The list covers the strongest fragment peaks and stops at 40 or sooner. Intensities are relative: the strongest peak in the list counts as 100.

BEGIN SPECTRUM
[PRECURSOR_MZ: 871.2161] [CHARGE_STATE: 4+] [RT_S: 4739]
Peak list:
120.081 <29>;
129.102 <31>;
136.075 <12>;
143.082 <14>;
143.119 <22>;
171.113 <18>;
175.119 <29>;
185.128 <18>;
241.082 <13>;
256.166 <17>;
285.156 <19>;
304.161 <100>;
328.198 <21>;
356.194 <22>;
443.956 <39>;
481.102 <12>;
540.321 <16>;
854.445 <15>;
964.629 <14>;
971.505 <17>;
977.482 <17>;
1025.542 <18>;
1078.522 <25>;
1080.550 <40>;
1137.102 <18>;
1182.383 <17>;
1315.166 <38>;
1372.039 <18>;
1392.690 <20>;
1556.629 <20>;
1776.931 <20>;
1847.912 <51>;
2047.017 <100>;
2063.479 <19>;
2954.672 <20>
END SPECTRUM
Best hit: AAIEEGIVAGGGLALIQAAAALEKADTSKLTEDER, high, 90%
PTMs: none | Calculated monoisotopic mass: 3480.8312 Da | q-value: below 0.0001 | From protein: Chaperonin GroEL (groL, A0A0B7GQ81) | Location: 404-438 | Neutral mass: 3480.835 Da
Identified fragments: 143.082 (b(2)), 143.119 (internal-GI-28), 171.113 (internal-GI), 175.119 (y(1)), 185.128 (internal-AI), 256.166 (b(3)), 285.156 (internal-VAGG), 304.161 (y(2)), 977.482 (y(8)), 1025.542 (b(12)), 1078.522 (y(9)), 1080.550 (y(20)(2+)), 1137.102 (y(21)(2+)), 1392.690 (y(12)), 1776.931 (y(16)), 1847.912 (y(17)), 2047.017 (y(19))

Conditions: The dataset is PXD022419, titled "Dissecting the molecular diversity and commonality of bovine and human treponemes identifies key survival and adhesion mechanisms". The sample: material: cell pellet. The protein sample was treated with trypsin for digestion. The instrument in this experiment was Q Exactive.